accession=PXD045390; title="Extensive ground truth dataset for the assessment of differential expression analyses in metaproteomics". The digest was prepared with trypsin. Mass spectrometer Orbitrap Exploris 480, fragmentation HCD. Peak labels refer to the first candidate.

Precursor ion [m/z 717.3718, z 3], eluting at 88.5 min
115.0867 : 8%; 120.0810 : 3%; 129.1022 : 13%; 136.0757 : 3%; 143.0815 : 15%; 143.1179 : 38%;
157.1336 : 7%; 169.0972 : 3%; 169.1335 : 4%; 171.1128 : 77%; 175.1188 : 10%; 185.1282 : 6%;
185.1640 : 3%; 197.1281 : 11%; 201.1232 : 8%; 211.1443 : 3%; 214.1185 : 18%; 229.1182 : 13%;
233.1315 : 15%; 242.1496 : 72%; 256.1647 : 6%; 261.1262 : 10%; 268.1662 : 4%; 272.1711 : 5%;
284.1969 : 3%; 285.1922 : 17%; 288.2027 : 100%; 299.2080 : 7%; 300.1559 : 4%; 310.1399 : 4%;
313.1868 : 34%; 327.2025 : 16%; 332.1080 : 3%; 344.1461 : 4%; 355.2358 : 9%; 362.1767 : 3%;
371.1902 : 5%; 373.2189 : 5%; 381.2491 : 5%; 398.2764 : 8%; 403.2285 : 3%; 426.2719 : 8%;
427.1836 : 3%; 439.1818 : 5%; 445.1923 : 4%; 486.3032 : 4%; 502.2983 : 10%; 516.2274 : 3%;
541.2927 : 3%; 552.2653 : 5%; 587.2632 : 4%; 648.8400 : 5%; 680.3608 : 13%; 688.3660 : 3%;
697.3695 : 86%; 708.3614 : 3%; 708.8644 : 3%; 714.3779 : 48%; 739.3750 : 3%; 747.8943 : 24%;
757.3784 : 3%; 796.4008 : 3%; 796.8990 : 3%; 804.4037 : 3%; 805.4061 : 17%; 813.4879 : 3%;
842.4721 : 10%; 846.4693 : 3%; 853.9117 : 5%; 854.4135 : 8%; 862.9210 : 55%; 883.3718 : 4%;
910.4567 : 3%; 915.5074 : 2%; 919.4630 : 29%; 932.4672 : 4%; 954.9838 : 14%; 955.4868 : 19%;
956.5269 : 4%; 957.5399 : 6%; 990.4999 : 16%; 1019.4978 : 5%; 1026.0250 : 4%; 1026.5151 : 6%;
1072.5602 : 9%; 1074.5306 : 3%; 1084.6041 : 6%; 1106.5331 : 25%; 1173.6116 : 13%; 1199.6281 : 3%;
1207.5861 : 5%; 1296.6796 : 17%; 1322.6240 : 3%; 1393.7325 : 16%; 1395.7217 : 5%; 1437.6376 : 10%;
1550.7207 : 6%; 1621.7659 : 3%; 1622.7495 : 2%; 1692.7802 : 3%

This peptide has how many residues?
20 residues.

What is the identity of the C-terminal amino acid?
Arginine (R).

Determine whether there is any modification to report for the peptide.
No reportable modification.

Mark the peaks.
int. AA-CO 115.0867; int. AA 143.0815; a2 143.1179; int. AL-CO 157.1336; b2 171.1128; y1 175.1188; int. AL 185.1282; int. LD-CO 201.1232; int. AAA 214.1185; int. LD 229.1182; b3 242.1496; int. AAL 256.1647; a4 285.1922; y2 288.2027; int. ALD 300.1559; int. PPD 310.1399; b4 313.1868; int. AAAL 327.2025; int. DDT 332.1080; int. LDD 344.1461; int. AALD 371.1902; a5 398.2764; y3 403.2285; b5 426.2719; int. PDVD 427.1836; int. PPDE 439.1818; int. LDDT 445.1923; y4 502.2983; b6 541.2927; int. PPDEL 552.2653; y11(2+) 648.8400; int. PPDELK 680.3608; y12-H2O(2+) 688.3660; y12(2+) 697.3695; y6 714.3779; y13(2+) 747.8943; b8 757.3784; y14-H2O(2+) 796.4008; y14-NH3(2+) 796.8990; y14(2+) 805.4061; y7 842.4721; y15-H2O(2+) 853.9117; y15-H2O(2+) M+1 854.4135; y15(2+) 862.9210; y16-H2O(2+) 910.4567; y16(2+) 919.4630; y17(2+) 954.9838; y17(2+) M+1 955.4868; y18(2+) 990.4999; y19(2+) 1026.0250; y9 1084.6041; y10 1199.6281; y11 1296.6796; y12 1393.7325

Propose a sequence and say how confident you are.
VAAALDDTPPDELKPDVDIR
Confidence in the match: 0.99
Likely co-fragmented peptide: M[+15.9949]LTDGSDLVLTPR [z=2] - b2 261.1262; y2 272.1711; b3 362.1767; y3 373.2189; y4 486.3032; y7 813.4879; y9 957.5399; y10 1072.5602; y11 1173.6116